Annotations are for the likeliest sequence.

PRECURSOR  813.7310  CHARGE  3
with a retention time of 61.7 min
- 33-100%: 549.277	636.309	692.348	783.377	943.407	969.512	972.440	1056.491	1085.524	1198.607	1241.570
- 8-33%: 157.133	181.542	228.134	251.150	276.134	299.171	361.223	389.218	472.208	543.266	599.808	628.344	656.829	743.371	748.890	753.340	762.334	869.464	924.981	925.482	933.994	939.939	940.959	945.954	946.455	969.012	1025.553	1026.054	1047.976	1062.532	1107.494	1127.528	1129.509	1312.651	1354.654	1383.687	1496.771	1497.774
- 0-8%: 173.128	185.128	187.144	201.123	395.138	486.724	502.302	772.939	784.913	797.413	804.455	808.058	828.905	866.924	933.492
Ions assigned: 549.277 -> y4; 636.309 -> y5 +S; 783.377 -> y6 +F; 943.407 -> y7 +C(+57.02); 472.208 -> y7 2+; 1056.491 -> y8 +L; 1127.528 -> y9 +A; 1241.570 -> y10 +N; 1354.654 -> y11 +I; 251.150 -> b2 +HL; 628.344 -> b5 +YTL; 743.371 -> b6 +D; 972.440 -> b9 +GGD; 486.724 -> b9 2+; 1085.524 -> b10 +I; 543.266 -> b10 2+; 1198.607 -> b11 +I; 599.808 -> b11 2+; 1312.651 -> b12 +N; 656.829 -> b12 2+; 1383.687 -> b13 +A; 692.348 -> b13 2+; 1496.771 -> b14 +L; 748.890 -> b14 2+; 828.905 -> b15 2+ +C(+57.02); 945.954 -> b17 2+ +FS; 808.058 -> prec-NH3 3+; 157.133 -> internal AL-CO; 185.128 -> internal AL; 228.134 -> internal IN; 299.171 -> internal INA; 395.138 -> internal C(+57.02)FS; 946.455 -> b17 2+ 13C; 1497.774 -> b14 13C
Plausible peptides: {"HLYTLDGGDIINALC(+57.02)FSPNRY": "confident, 99%"}
Modified residues: carbamidomethylation on C15; Monoisotopic mass: 2438.1689 Da; Error: +0.9 ppm; Explained intensity: 72%; Bond coverage: 12 of 20; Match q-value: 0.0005; Protein: Small ribosomal subunit protein RACK1 (RACK1, P63244); Location: 226-246; Observed mass: 2438.171 Da; Specificity: one end was not made by the enzyme

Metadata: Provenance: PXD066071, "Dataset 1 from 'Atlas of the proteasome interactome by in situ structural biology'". Material from Homo sapiens was analysed. In situ photo-crosslinking (SDA, UV) of HCT116 cells with a tagged proteasome subunit, followed by pull-down and crosslinking mass spectrometry to map proteasome interactions. These runs are size-exclusion fractions of enriched crosslinked peptides from the 26S proteasome, measured with a BoxCar method. Experimental condition: treatment: in situ SDA crosslinking with UV; fraction: SEC fraction 7. Digested with trypsin. Spectra were acquired on Orbitrap Eclipse.